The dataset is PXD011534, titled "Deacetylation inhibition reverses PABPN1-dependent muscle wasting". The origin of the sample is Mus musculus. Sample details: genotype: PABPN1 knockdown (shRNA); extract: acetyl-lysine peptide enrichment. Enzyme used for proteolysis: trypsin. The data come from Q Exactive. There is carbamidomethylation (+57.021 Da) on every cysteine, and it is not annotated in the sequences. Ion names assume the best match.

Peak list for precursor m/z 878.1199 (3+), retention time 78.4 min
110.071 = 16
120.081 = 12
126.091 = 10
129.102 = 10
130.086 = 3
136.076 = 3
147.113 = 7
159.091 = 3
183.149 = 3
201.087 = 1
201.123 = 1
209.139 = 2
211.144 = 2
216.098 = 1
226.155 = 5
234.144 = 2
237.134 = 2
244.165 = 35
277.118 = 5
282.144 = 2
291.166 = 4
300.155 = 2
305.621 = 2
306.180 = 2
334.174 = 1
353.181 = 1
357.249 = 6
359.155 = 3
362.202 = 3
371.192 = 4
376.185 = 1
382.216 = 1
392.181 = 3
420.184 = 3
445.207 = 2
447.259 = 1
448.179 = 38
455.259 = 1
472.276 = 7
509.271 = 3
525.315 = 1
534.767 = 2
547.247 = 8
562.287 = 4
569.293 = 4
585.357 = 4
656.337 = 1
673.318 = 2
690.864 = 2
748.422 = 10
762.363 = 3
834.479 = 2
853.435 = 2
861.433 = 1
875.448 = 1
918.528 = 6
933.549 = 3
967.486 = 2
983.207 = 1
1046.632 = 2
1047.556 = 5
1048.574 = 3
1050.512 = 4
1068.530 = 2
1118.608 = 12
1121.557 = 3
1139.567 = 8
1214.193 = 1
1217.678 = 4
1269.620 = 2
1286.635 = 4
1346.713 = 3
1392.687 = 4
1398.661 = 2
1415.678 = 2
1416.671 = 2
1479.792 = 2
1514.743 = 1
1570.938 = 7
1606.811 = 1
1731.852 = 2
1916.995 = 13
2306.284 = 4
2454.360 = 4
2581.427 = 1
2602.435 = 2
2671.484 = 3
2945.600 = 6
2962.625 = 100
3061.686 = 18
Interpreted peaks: 147.113 y1+, 244.165 y2+, 357.249 y3+, 472.276 y4+, 585.357 y5+, 748.422 y6+, 918.528 y7+, 1118.608 y9+, 1217.678 y10+, 1346.713 y11+, 359.155 b3+, 569.293 b5+, 853.435 b8+, 967.486 b9+, 1068.530 b10+, 534.767 b10++, 1139.567 b11+, 1286.635 b12+, 1415.678 b13+, 1514.743 b14+, 129.102 y1-H2O+, 130.086 y1-NH3+, 226.155 y2-H2O+, 1050.512 b10-H2O+, 1121.557 b11-H2O+, 1398.661 b13-NH3+, 282.144 int(EVA-H2O), 300.155 int(EVA), 353.181 int(AEK(ac)-H2O), 371.192 int(AEK(ac)), 376.185 int(FEV), 392.181 int(YLD), 447.259 int(K(ac)YL), 562.287 int(K(ac)YLD), 120.081 Imm-F, 126.091 Imm-K(ac)-NH3, 136.076 Imm-Y, 1416.671 b13+ 13C
Candidate: KDDPIGNLNTAFEVAEK(ac)YLDIPK [99%]
Elemental formula: C119H186N28O39; Monoisotopic mass: 2631.3432 Da; Matched intensity: 39%; Bond coverage: 16 of 22; Protein's organism: Mus musculus; Precursor neutral mass: 2631.338 Da; Residues whose order the peaks leave open: K1-D3, P4-I5, G6-L8, A15-E16